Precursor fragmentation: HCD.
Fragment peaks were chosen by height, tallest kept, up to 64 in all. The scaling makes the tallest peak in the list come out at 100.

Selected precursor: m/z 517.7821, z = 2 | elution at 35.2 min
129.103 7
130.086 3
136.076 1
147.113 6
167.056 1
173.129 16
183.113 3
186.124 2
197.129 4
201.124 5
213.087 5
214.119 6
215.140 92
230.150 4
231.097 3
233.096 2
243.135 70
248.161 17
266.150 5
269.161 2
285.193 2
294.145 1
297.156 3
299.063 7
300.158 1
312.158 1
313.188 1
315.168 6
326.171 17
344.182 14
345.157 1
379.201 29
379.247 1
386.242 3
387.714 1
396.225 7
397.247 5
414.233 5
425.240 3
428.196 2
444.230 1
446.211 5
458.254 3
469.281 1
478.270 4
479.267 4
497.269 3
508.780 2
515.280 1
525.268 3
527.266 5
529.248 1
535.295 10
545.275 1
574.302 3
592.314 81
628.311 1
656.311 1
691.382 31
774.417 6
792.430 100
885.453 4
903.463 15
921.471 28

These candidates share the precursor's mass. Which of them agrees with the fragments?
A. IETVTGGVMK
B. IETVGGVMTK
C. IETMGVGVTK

Option B.

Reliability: 0.99
Fragment assignments: 792.430 is y(8); 215.140 is a(2); 592.314 is y(6); 243.135 is b(2); 691.382 is y(7); 379.201 is y(3); 921.471 is y(9); 248.161 is y(2); 326.171 is b(3)-18; 173.129 is int(TV-28); 903.463 is y(9)-18; 344.182 is b(3); 535.295 is y(5); 129.103 is y(1)-18; 214.119 is int(VGG); 315.168 is int(TVGG); 774.417 is y(8)-18; 147.113 is y(1); 201.124 is int(TV); 213.087 is int(ET-18); 230.150 is y(2)-18; 478.270 is y(4); 130.086 is y(1)-17; 425.240 is b(4)-18; 183.113 is int(TV-18); 574.302 is y(6)-18; 231.097 is int(ET); 508.780 is precursor-18^2+; 233.096 is int(MT); 387.714 is y(8)-18^2+; 313.188 is int(VGGV)